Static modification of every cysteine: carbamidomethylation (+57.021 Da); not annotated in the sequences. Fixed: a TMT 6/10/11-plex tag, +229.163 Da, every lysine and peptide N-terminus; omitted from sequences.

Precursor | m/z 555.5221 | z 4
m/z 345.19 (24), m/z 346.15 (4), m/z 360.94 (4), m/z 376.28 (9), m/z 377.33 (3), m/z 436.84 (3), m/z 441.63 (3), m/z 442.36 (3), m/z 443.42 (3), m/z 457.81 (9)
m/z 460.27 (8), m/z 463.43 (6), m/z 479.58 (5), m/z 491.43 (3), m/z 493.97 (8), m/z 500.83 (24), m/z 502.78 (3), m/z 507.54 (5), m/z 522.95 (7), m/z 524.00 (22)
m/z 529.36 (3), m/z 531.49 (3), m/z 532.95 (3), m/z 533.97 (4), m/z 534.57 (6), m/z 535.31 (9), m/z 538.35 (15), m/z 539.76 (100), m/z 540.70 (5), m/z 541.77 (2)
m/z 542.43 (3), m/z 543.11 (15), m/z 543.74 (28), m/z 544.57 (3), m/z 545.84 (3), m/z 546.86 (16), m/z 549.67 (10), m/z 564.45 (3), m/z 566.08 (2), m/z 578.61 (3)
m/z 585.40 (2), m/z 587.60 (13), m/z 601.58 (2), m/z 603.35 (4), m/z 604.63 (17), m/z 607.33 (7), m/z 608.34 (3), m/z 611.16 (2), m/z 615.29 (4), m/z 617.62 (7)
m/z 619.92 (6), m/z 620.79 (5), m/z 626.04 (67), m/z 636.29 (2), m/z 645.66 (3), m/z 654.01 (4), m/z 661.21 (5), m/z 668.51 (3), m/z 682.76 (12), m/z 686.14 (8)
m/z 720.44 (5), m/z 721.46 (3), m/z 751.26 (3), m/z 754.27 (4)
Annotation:
y4	460.27
y5 +M[+15.9949]	607.33
y15+++	626.04
b1 +D	345.19
b9++	686.14
b9+++	457.81
b10+++ +E	500.83
b12+++ +LM[+15.9949]	587.60
y5 iso1	608.34
Best match: DM[+15.9949]RDEVLEHELM[+15.9949]VADR 85%
Mods: oxidation on M2 and oxidation on M12
Formula: C88[13C]4H152N25[15N]O33S2
Theoretical neutral mass: 2218.0561 Da
Precursor error: +1.4 ppm
Explained intensity: 28%
Bond coverage: 5 of 15
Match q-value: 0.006
Taxon: Homo sapiens

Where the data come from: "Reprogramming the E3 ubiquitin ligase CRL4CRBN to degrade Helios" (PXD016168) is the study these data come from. Species of origin: Homo sapiens. Protease used: trypsin. The peptide ions were fragmented by CID; the mass spectrometer was Orbitrap Fusion Lumos. Fragment tolerance: 0.5 m/z.